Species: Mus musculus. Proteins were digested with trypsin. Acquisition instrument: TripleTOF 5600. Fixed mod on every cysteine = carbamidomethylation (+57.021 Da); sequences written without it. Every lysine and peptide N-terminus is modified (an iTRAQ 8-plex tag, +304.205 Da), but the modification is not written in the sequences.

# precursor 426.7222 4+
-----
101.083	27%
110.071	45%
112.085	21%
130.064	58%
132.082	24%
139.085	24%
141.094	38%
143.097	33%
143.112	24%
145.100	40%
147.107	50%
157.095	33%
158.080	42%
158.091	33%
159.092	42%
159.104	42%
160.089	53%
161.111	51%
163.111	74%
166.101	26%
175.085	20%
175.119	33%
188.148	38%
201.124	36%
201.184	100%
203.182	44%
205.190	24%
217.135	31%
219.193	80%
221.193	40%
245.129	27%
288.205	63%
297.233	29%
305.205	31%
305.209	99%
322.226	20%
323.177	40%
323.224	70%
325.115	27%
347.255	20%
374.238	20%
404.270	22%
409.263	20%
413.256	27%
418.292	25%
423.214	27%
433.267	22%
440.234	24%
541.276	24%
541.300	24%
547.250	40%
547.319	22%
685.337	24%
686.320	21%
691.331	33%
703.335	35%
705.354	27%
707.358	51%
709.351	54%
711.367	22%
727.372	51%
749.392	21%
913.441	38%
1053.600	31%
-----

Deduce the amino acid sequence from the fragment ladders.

A precursor at m/z 426.7222 with charge 4+ means a neutral mass of 1702.860 Da.

y series (read from the C-terminus; start 19.018, water plus a proton):
y1 175.119: +156.101 = R
y3 440.234: +265.115 = tentatively H + Q, order unknown
y4 541.276: +101.042 = T
y5 727.372: +186.096 = W
y6 913.441: +186.069 = W
Interval from the last y ion to the full peptide (MH+): 790.43 = an unresolved gap

With a proton (1.007) as the starting point, the b ladder from the N-terminus reads:
b1 433.267: +432.260 = Q with the terminal +304.21
b2 547.319: +114.052 = N

The complement of y 913.441 lies 244.11 from b 547.319: tentatively F + P, or L/I + M, order unknown

Partial sequence: QN[gap 244.11]WWT[gap 265.115]R.

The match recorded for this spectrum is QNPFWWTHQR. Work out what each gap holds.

244.11 Da is PF, whose residues add up to 244.121.
265.115 Da is HQ, whose residues add up to 265.117.
The whole peptide comes to 1702.864 Da, against 1702.860 measured.

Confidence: 0.99
Explained peaks:
  709.351 y5-18
  727.372 y5
  110.071 immonium H
  159.092 immonium W
  913.441 y6
  158.091 y1-17
  175.119 y1
  423.214 y3-17
  541.276 y4
  440.234 y3
  433.267 b1
  547.319 b2